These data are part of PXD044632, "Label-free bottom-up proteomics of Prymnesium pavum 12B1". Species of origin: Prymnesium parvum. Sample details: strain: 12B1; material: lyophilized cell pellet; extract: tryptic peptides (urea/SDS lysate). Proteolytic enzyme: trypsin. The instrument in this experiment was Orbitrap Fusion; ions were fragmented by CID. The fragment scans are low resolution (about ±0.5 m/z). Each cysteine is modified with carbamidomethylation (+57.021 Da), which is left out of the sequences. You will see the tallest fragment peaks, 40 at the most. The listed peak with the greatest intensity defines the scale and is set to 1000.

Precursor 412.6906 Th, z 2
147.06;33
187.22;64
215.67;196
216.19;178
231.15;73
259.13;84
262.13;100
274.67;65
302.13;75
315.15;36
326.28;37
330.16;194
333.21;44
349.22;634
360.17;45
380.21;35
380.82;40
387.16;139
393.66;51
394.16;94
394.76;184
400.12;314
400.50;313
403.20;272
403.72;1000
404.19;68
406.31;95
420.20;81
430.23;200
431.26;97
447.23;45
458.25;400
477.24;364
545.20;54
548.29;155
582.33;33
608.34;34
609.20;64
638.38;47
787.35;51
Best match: EFAGASDK 99%
Modifications: none
Theoretical neutral mass: 823.3712 Da
Error: -5.5 ppm
Source protein: Endoplasmic reticulum resident protein 29 (AB1Y20_015816, A0AB34JZJ9)
Location: 161-168
Neutral mass: 823.367 Da
Fragment annotation: 147.06 is y1, 259.13 is b2-H2O, 262.13 is y2, 274.67 is y6++, 330.16 is b3-H2O, 349.22 is y3, 387.16 is b4-H2O, 403.20 is y4-NH3, 403.72 is precursor-H2O++, 420.20 is y4, 458.25 is b5-H2O, 477.24 is y5, 545.20 is b6-H2O, 548.29 is y6